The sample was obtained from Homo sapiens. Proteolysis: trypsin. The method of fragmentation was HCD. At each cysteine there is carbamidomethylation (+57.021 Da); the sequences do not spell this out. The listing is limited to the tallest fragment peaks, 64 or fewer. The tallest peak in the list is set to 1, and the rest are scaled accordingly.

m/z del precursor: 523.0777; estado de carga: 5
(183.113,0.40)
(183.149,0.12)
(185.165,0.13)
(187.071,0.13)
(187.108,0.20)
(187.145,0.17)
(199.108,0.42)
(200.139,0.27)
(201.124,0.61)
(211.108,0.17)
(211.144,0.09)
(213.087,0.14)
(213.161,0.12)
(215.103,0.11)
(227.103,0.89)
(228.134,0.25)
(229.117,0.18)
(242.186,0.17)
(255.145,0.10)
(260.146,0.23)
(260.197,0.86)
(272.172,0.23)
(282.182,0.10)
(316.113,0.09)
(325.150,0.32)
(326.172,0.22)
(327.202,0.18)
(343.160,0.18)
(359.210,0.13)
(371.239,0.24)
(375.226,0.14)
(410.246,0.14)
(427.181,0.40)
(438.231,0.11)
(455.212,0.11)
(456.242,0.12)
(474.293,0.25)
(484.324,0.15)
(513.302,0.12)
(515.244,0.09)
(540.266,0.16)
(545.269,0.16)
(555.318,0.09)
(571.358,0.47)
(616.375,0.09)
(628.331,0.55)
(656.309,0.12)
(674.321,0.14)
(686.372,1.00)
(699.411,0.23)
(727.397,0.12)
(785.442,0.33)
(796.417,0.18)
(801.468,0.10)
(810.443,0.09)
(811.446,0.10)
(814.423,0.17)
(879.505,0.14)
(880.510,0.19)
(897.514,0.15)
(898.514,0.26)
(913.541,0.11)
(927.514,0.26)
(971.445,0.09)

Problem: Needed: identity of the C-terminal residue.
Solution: K, that is, lysine.

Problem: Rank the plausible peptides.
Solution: LKGDVDVSLPEVEGEMKVPDVDIK (99%)

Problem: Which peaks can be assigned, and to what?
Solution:
686.372: y6
260.197: y2
628.331: b6
199.108: b4-NH3 2+
427.181: internal PDVD
785.442: y7
927.514: b9
474.293: y4
326.172: internal PEV
796.417: b8-H2O
242.186: b2
814.423: b8
540.266: internal PDVDI
375.226: y3
359.210: internal MKV
727.397: b7
513.302: b5
455.212: internal PEVE
913.541: y8
282.182: b3-NH3
316.113: internal EGE

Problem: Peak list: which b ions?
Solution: b2, b5, b6, b7, b8 and b9.